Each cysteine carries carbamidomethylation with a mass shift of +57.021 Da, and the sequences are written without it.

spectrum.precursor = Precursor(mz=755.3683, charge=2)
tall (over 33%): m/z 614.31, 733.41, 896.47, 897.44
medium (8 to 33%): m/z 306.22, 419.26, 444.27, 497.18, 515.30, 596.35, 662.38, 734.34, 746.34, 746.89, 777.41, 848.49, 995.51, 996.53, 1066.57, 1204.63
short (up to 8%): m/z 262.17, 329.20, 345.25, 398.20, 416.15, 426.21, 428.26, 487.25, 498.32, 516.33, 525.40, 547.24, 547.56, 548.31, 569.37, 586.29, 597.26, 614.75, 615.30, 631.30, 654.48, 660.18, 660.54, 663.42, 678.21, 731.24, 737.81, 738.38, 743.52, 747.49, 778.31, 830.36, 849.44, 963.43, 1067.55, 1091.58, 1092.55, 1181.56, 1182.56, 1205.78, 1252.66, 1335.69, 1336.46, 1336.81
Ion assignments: 896.47 [y(7)], 733.41 [y(6)], 614.31 [b(7)], 897.44 [y(7) iso1], 662.38 [y(5)], 995.51 [y(8)], 497.18 [b(6)-H2O], 596.35 [b(7)-H2O], 1066.57 [y(9)], 515.30 [b(6)], 996.53 [y(8) iso1], 777.41 [b(8)], 419.26 [y(3)], 848.49 [b(9)], 306.22 [y(2)], 746.34 [precursor-H2O++], 734.34 [y(6) iso1], 1204.63 [b(12)], 444.27 [b(5)], 1181.56 [y(10)], 663.42 [y(5) iso1], 1335.69 [b(13)], 547.24 [y(4)], 1091.58 [b(11)], 1067.55 [y(9) iso1], 963.43 [b(10)], 426.21 [b(5)-H2O], 516.33 [b(6) iso1], 329.20 [b(4)], 1252.66 [y(11)], 1205.78 [b(12) iso1], 830.36 [b(9)-H2O], 1092.55 [b(11) iso1], 849.44 [b(9) iso1], 778.31 [b(8) iso1], 597.26 [b(7)-H2O iso1], 487.25 [a(6)]
Rank 1: VSAADAVYADQIMR
Assignment confidence: 0.99
Elemental formula: C64H104N18O22S
Monoisotopic mass: 1508.7293 Da
Matched intensity: 82%
Bond coverage: 11 of 13
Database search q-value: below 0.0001
Order taken from the database: V1-A3

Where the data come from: This one is from Prymnesium parvum. Recorded for this sample: strain: 12B1; material: lyophilized cell pellet; extract: tryptic peptides (urea/SDS lysate). Protein cleavage by trypsin. How were the spectra acquired? On Orbitrap Fusion, using CID. Fragment masses are of low resolution, good to about 0.5 m/z.